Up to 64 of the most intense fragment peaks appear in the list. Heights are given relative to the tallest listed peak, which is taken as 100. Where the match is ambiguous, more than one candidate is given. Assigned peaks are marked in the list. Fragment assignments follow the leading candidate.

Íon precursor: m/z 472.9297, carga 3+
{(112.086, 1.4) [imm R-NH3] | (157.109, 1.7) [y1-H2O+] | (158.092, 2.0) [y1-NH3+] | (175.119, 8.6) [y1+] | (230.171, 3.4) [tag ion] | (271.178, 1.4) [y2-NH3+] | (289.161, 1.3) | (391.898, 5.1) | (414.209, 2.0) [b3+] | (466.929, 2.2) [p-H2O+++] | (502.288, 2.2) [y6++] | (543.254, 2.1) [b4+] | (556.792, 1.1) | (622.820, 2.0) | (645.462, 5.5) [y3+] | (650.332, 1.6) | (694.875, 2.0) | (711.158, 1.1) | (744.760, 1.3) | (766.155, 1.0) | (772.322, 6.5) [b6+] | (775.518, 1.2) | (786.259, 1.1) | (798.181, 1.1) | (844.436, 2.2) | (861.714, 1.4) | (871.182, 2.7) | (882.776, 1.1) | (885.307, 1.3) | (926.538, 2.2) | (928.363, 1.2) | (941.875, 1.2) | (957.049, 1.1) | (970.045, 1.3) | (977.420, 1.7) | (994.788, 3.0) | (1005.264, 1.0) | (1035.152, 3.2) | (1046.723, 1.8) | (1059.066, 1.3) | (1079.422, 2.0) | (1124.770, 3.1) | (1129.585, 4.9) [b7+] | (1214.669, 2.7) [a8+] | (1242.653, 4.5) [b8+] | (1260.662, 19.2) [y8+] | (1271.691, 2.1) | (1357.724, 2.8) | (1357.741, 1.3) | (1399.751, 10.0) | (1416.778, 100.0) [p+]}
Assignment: RQEENDK[TMT6plex]LR
Certainty: confident, 98%
Elemental formula: C55[13C]4H102N19[15N]O20 | Theoretical neutral mass: 1415.7684 Da | Explained intensity: 71% | Source protein: Spectrin alpha chain, non-erythrocytic 1 (Sptan1, P16546) | Order not fixed by the main ion series: Q2-E3, N5-D6

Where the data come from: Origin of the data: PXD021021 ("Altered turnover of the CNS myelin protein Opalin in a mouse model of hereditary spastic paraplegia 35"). Sample organism: Mus musculus. Sample conditions: material: brain myelin; mixed conditions: wild type and FA2H knockout at 6, 13 and 17 months. Proteolytic enzyme: trypsin. Acquisition was done on LTQ Orbitrap Velos. Processing: isotope clusters collapsed and converted to charge 1; other peaks left as measured.